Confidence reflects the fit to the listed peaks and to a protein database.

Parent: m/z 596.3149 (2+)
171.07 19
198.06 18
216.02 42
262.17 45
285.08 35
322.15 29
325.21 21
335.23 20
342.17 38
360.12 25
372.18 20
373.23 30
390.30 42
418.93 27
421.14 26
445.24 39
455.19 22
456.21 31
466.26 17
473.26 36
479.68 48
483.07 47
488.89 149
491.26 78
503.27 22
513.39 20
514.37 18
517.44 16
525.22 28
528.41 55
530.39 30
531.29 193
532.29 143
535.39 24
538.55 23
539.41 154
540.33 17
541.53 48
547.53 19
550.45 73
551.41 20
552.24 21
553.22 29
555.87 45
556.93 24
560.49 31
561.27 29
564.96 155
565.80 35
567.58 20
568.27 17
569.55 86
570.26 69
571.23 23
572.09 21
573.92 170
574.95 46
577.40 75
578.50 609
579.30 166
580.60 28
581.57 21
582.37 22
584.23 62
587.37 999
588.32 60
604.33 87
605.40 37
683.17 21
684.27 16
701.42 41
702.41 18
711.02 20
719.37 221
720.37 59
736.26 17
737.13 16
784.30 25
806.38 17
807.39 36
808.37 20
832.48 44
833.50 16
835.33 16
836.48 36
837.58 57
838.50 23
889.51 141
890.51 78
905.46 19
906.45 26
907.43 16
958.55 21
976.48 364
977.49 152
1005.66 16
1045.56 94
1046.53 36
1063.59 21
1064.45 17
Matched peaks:
- 262.17: y2
- 390.30: y3
- 491.26: y4
- 604.33: y5
- 719.37: y6
- 832.48: y7
- 889.51: y8
- 976.48: y9
- 488.89: y9(2+)
- 539.41: y10(2+)
- 216.02: b2
- 360.12: b4
- 1045.56: b10
- 373.23: y3-NH3
- 958.55: y9-H2O
- 285.08: b3-H2O
- 342.17: b4-H2O
- 455.19: b5-H2O
- 570.26: b6-H2O
- 784.30: b8-H2O
- 587.37: precursor-H2O(2+)
- 571.23: b6-H2O+i
- 605.40: y5+i
- 720.37: y6+i
- 833.50: y7+i
- 890.51: y8+i
- 977.49: y9+i
- 1046.53: b10+i
Peptide matches:
1. (cam)-GTSGIDLTKDK (low, 50%)
Observed mass: 1190.615 Da

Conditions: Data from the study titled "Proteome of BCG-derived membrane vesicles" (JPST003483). The sample under study is from Mycobacterium tuberculosis variant bovis BCG. Sample conditions: strain: BCG; material: membrane vesicles; extract: SDS-PAGE in-gel tryptic digest. Peptides were generated by digestion with trypsin. The instrument in this experiment was LTQ Orbitrap Velos Pro. MS2 resolution: low (0.5 m/z tolerance).